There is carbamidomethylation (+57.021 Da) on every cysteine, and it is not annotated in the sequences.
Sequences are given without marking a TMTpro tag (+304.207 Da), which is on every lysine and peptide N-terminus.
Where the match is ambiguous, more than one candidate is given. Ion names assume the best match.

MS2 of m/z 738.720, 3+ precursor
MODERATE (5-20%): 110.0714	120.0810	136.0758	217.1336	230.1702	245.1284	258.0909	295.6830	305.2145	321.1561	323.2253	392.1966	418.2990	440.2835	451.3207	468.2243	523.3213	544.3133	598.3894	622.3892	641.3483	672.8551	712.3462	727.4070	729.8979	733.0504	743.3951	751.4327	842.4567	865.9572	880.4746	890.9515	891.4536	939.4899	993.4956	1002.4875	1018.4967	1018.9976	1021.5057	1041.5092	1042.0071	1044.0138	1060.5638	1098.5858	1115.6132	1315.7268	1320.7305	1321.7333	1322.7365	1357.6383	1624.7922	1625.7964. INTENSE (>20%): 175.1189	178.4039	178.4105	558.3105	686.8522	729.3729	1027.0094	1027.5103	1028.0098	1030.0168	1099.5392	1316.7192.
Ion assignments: {"y1": 175.1189, "y5": 729.3729, "y6": 842.4567, "y7": 1002.4875, "y8": 1099.5392, "y11": 1357.6383, "y14": 1624.7922, "y15^2": 890.9515, "b2^2": 295.6830, "b8": 1115.6132, "b8^2": 558.3105, "b10^2": 686.8522, "b11^2": 743.3951, "y2-17": 321.1561, "y3-17": 468.2243, "y5-17": 712.3462, "b4-17": 727.4070, "b8-17": 1098.5858, "p-17^3": 733.0504, "internal-PFF": 392.1966, "imm. F": 120.0810, "imm. Y": 136.0758, "intact tag": 305.2145, "y15^2 M+1": 891.4536, "y14 M+1": 1625.7964}
Best match: ERPGLGSNPCIPFFYR - 99%
PTMs: only the fixed ones | Chemical formula: C95[13C]7H153N25[15N]2O26S | Bond coverage: 8 of 15 | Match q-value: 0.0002 | Protein: Golgin subfamily A member 2 (GOLGA2, Q08379) | Taxon: Homo sapiens | Order taken from the database: P3-L5, G6-N8, P12-Y15

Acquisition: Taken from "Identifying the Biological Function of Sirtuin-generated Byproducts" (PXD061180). Sample species: Homo sapiens. Sample details: strain: HCT116; material: cell lysate; extract: soluble fraction after 48-58 °C heat gradient; multiplexed treatments: water control, O-acetyl-ADP-ribose, ADP-ribose, nicotinamide, NAD, AMP (1 mM each). The proteins had been digested by trypsin. MS2 spectra: HCD, acquired on Orbitrap Fusion Lumos.